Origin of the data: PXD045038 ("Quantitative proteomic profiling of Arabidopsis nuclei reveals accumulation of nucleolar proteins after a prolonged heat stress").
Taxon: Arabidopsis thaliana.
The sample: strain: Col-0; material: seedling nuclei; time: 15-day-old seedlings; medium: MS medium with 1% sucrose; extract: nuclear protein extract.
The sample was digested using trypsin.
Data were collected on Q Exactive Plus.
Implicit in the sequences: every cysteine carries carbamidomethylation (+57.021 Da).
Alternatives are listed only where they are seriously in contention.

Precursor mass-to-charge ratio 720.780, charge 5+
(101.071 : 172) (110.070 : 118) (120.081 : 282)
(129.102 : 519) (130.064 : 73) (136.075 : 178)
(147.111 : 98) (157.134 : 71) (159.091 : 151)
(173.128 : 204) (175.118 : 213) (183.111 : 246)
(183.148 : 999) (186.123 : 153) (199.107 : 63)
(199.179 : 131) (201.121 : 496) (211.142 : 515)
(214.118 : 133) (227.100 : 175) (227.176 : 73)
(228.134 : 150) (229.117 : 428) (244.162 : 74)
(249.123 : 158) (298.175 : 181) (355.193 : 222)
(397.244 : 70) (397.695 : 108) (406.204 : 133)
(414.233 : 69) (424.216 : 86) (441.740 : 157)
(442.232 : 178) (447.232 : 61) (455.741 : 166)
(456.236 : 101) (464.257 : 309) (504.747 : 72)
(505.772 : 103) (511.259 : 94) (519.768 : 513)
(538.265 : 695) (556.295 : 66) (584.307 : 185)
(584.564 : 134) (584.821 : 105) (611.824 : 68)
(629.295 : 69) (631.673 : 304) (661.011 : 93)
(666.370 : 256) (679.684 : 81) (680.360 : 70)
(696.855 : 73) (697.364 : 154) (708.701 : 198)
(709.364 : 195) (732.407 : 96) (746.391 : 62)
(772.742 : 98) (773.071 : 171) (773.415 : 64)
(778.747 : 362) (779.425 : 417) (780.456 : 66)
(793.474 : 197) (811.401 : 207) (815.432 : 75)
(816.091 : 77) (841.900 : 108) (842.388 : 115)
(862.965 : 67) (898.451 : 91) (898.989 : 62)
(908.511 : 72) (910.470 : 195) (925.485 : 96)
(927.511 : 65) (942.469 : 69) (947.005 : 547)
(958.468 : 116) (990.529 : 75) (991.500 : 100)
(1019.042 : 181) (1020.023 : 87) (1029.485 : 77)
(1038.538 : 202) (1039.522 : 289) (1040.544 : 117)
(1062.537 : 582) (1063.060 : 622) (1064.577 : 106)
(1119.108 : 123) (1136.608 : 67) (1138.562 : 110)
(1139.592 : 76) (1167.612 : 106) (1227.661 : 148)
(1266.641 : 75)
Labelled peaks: 101.071 Q immonium; 110.070 H immonium; 120.081 F immonium; 136.075 Y immonium; 159.091 W immonium; 175.118 y1; 201.121 a2; 229.117 b2; 298.175 a3; 511.259 b9-H2O++; 538.265 y4; 631.673 y16+++; 666.370 y5; 679.684 y18+++; 697.364 PEKWGV internal; 708.701 y19+++; 732.407 y12++; 746.391 y20+++; 773.415 b14-H2O++; 778.747 y21+++; 862.965 y14++; 925.485 b8; 947.005 y16++; 990.529 y17++; 1019.042 y18++; 1039.522 b9; 1062.537 y19++; 1119.108 y20++; 1167.612 y21++; 1227.661 y10; 1266.641 b11
Potential peptides: {"LDPEKWGVNVQPLSGSPANFHVYTALLKPHER": "90%"}
Molecular formula: C165H251N45O46; Intensity explained: 38%; Bonds covered: 15 of 31